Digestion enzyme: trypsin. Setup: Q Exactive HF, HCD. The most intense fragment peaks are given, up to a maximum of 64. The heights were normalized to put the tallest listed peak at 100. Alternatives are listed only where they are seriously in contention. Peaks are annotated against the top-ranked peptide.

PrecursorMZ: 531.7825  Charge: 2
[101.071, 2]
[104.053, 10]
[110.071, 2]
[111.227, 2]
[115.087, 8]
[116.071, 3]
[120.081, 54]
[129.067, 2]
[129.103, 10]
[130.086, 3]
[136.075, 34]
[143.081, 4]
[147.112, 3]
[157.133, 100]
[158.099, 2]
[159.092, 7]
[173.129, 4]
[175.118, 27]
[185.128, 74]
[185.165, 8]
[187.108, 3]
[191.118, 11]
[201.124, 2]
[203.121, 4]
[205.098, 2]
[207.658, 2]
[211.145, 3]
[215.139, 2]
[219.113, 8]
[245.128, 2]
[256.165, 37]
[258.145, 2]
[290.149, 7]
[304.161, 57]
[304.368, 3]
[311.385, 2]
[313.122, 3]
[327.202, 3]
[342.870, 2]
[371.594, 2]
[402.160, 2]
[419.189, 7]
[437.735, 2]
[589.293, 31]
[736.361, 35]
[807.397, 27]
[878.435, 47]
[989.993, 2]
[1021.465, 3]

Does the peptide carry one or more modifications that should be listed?
Nope.

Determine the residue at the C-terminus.
Arginine, written R.

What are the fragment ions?
* 157.133 = a2
* 185.128 = b2
* 304.161 = y2
* 120.081 = imm F
* 878.435 = y8
* 256.165 = b3
* 736.361 = y6
* 589.293 = y5
* 175.118 = y1
* 807.397 = y7
* 191.118 = int AF-CO
* 219.113 = int AF
* 115.087 = int AA-CO
* 290.149 = int AAF
* 419.189 = y3
* 143.081 = int AA
* 327.202 = b4
* 205.098 = int FG
* 402.160 = y3-NH3

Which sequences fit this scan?
- ALAAFGLDER: firm, 99%